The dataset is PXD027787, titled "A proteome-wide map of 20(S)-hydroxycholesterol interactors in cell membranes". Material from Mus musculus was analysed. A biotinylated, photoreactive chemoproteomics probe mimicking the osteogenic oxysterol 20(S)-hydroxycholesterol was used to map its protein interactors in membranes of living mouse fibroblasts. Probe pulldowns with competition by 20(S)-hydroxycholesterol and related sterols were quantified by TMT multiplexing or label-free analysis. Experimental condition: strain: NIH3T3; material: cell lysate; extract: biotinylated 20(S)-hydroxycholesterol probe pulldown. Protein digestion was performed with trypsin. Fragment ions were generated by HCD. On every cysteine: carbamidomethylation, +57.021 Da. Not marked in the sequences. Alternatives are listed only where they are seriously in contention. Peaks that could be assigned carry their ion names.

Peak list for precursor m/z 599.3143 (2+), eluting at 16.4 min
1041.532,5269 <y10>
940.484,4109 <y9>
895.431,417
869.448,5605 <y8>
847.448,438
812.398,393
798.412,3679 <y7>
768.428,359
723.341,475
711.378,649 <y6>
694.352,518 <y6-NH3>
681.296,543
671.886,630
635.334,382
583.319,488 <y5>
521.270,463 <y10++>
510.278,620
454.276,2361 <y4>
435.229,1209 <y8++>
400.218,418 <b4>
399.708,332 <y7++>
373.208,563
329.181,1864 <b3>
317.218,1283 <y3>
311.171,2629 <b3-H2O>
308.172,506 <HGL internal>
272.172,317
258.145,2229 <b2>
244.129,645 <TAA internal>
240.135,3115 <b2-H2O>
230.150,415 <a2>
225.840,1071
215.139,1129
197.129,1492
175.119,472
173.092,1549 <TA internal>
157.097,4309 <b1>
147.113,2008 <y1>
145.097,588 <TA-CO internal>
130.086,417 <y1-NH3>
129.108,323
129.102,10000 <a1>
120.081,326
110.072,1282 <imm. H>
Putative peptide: [+43.0058]-ITAASQEHGLK
Certainty: 90%
Elemental formula: C50H84N16O18 | Calculated mass: 1196.6150 Da | Explained intensity: 85% | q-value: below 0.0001 | Protein's organism: Mus musculus | Observed mass: 1196.614 Da | Residues the ladder does not order: G9-L10